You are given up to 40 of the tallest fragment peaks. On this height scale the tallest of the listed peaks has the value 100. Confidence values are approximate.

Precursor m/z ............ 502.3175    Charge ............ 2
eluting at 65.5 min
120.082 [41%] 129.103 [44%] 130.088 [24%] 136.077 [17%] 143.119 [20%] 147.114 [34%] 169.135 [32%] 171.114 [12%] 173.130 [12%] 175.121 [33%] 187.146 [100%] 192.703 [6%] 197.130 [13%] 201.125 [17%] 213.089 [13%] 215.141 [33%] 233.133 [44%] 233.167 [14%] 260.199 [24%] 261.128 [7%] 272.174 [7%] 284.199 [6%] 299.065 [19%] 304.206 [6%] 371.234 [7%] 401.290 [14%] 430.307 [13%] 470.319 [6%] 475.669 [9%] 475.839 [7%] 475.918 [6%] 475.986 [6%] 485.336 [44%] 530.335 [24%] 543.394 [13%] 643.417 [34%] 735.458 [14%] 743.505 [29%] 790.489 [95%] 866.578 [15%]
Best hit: M[+15.9949]LSLLGILK
Confidence: secure, 99%
Alternative assignments: none
Mods: oxidation on M1
Calculated mass: 1002.6147 Da
Matched intensity: 29%
Bonds covered: 5 of 8
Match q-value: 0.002
From protein: Intraflagellar transport protein 81 homolog (IFT81, Q8WYA0)
Residues the ladder does not order: M1-L2, S3-L4, G6-I7
Fragment assignments:
129.103	y1-H2O
130.088	y1-NH3
147.114	y1
197.130	b2-CH4SO
233.133	a2
260.199	y2
261.128	b2
284.199	int. LLG
371.234	int. SLLG
430.307	y4
470.319	precursor-CH4SO++
543.394	y5
743.505	y7

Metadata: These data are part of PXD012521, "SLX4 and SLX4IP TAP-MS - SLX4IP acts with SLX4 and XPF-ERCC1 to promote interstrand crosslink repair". The sample originates from Homo sapiens. The digestion used trypsin. The measurements used Q Exactive as the mass spectrometer and HCD for fragmentation.